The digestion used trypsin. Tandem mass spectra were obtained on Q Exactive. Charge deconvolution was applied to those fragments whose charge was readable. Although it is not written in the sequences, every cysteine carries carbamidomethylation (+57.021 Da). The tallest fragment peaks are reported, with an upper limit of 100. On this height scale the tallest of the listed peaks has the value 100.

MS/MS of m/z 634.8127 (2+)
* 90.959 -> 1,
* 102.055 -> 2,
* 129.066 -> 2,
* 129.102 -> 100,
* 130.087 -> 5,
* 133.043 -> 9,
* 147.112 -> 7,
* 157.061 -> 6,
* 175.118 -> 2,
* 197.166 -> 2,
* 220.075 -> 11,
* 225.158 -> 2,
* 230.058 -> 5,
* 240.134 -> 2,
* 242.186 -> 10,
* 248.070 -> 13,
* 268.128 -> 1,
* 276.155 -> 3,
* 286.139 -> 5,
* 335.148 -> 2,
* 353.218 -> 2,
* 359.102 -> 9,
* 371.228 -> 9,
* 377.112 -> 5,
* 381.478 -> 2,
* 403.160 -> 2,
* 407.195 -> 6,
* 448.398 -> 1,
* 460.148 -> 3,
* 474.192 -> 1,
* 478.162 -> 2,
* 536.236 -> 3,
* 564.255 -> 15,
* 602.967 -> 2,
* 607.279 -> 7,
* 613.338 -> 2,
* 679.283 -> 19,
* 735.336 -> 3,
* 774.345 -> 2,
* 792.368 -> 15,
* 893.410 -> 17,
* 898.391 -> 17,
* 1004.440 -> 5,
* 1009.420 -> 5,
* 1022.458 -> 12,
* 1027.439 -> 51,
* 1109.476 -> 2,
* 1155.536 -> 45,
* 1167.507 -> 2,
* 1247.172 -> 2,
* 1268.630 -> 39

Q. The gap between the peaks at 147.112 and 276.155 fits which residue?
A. The difference is 129.043, which corresponds to glutamate (E), residue mass 129.043.

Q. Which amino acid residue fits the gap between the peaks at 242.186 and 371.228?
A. A difference of 129.042 is observed; it matches glutamate (E), residue mass 129.043.

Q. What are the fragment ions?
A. 102.055 (immonium E), 129.102 (y1-H2O), 130.087 (y1-NH3), 147.112 (y1), 225.158 (b2-NH3), 242.186 (b2), 276.155 (y2), 353.218 (b3-H2O), 371.228 (b3), 407.195 (y3), 536.236 (y4), 607.279 (y5), 735.336 (y6), 898.391 (y7), 1009.420 (y8-H2O), 1027.439 (y8), 1155.536 (y9)

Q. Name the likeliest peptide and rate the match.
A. IKEYQAEMEK, 0.99

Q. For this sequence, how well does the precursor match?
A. m/z (calc) = 634.8132; error = -0.8 ppm.